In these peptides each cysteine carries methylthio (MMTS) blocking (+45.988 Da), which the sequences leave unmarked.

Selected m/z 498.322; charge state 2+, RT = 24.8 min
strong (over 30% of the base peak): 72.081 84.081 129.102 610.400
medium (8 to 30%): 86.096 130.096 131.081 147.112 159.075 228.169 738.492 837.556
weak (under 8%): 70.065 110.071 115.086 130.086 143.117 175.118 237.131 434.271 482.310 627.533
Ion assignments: 147.112 is y1+ +K, 610.400 is y5+, 738.492 is y6+ +K, 837.556 is y7+ +V, 159.075 is b2+ +SA, 129.102 is y1-H2O+, 130.086 is y1-NH3+, 131.081 is a2+, 228.169 is internal-VK, 70.065 is immonium P, 72.081 is immonium V, 84.081 is immonium K-NH3, 86.096 is immonium L/I
Suggested sequence: SAVKPRPLK
Confidence: confident
Alternatives: none
PTMs: none | Molecular formula: C45H82N14O11 | Calculated mass: 994.6287 Da | Explained intensity: 89% | Cleavages seen: 4 of 8 | Precursor neutral mass: 994.629 Da | Residues the ladder does not order: S1-A2, P5-L8

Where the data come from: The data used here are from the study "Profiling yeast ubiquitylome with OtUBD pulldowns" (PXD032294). Material from Saccharomyces cerevisiae was analysed. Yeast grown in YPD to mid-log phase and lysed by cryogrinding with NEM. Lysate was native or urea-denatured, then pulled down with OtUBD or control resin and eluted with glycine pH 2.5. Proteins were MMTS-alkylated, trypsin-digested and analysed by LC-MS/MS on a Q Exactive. Sample details: material: whole cell lysate, affinity pulldown eluate; medium: YPD; time: mid-exponential phase. Digested with trypsin. The measurements were made on Q Exactive.